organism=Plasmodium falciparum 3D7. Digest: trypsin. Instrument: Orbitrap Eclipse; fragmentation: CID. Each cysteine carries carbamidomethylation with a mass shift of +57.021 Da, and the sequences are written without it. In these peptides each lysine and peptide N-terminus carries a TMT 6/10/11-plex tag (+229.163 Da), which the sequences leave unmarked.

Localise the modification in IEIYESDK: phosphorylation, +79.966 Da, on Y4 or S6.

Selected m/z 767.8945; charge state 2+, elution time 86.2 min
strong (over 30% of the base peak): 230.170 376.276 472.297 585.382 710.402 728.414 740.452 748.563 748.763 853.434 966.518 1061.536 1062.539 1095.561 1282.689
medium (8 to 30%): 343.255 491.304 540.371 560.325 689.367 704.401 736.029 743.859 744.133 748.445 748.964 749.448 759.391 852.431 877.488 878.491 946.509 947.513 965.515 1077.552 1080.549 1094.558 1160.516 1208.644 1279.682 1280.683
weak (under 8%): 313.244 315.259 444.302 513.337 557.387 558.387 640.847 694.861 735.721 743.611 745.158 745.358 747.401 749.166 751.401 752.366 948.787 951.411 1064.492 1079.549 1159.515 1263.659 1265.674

The position is S6, as in IEIYES[Phospho]DK. S6, not Y4, is consistent with b4 at 748.445 and b5 at 877.488.

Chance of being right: 0.99
Fragment ions:
mz,ion
376.28,y1
472.30,b2
1061.54,b7-H3PO4
230.17,intact tag
585.38,b3
852.43,y5-H3PO4
1094.56,y7-H3PO4
343.26,b1
965.52,y6-H3PO4
689.37,y4-H3PO4
491.30,y2
560.33,y3-H3PO4
877.49,b5
748.45,b4
946.51,b6-H3PO4
315.26,a1
1159.52,b7
557.39,a3
444.30,a2